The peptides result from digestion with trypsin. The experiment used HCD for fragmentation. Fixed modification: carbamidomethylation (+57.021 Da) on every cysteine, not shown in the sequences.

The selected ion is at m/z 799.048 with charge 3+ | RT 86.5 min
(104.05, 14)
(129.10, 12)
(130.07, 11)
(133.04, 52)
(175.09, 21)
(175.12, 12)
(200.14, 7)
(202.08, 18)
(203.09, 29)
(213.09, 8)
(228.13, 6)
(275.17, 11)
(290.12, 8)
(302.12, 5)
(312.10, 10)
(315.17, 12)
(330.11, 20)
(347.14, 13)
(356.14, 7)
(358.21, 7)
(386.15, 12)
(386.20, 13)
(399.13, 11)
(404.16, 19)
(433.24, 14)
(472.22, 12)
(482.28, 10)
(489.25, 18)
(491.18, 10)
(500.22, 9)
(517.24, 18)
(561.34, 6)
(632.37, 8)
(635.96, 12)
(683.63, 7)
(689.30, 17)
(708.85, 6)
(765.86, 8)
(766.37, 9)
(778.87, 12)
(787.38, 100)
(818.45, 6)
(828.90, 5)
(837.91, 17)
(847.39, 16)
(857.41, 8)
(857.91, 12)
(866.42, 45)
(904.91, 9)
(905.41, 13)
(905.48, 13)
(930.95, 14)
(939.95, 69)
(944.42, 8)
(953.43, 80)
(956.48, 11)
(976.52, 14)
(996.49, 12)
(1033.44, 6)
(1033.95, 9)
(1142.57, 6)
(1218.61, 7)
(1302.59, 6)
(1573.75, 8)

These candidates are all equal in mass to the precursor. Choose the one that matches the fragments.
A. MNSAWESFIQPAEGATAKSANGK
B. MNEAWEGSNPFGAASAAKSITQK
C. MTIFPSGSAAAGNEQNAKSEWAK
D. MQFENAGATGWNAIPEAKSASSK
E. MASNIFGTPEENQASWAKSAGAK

(E)

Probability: 0.99
Annotated peaks:
mz,ion
787.38,y15^2
939.95,y18^2
866.42,y17^2
203.09,b2
175.09,a2
404.16,b4
489.25,a5
517.24,b5
202.08,SN internal
837.91,y16^2
976.52,y10
104.05,immonium M
930.95,y18-H2O^2
433.24,y5
386.20,ASNI internal
905.48,y9
996.49,y19^2
315.17,SNI internal
129.10,y1-H2O
857.91,y17-NH3^2
778.87,y15-NH3^2
386.15,b4-H2O
275.17,y3
500.22,b5-NH3
632.37,y7
290.12,b3
857.41,y17-H2O^2
200.14,y2-H2O
1218.61,y12
356.14,PEE internal
358.21,AKSA internal
818.45,y8
228.13,NI internal
561.34,y6
828.90,y16-H2O^2